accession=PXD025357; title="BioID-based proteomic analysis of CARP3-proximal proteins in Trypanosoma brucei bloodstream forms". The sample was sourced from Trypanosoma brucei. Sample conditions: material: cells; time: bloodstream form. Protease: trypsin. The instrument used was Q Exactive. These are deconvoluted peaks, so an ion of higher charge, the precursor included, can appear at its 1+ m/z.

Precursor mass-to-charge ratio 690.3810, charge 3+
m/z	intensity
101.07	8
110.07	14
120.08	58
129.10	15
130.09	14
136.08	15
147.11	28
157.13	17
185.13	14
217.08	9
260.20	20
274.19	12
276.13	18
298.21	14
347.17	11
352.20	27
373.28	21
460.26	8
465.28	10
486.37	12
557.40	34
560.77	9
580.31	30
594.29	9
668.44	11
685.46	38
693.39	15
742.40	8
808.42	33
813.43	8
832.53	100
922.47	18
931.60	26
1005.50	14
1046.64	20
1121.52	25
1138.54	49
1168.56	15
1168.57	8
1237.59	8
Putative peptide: ITHIDLDNTDVFQALLLK
Conf.: secure
Modifications: none | Formula: C94H153N23O29 | Monoisotopic mass: 2068.1205 Da | Intensity explained: 90% | Backbone bonds with an ion: 15 of 17 | From protein: CHAT domain-containing protein (Tb10.70.5860, Q38C46) | Position in protein: 123-140 | Protein's organism: Trypanosoma brucei | Neutral mass: 2068.121 Da | Residues whose order the peaks leave open: I1-H3
Ion assignments: immonium Q at 101.07, immonium H at 110.07, immonium F at 120.08, y1-H2O+ at 129.10, y1-NH3+ at 130.09, y1+ at 147.11, internal AL-CO at 157.13, internal AL at 185.13, internal TD at 217.08, y2+ at 260.20, internal FQ at 276.13, internal ALL at 298.21, internal FQA at 347.17, b3+ at 352.20, y3+ at 373.28, internal FQAL at 460.26, b4+ at 465.28, y4+ at 486.37, y5+ at 557.40, b10-H2O++ at 560.77, b5+ at 580.31, y6-NH3+ at 668.44, y6+ at 685.46, b6+ at 693.39, b7+ at 808.42, y7+ at 832.53, b8+ at 922.47, y8+ at 931.60, b9-H2O+ at 1005.50, y9+ at 1046.64, b10-NH3+ at 1121.52, b10+ at 1138.54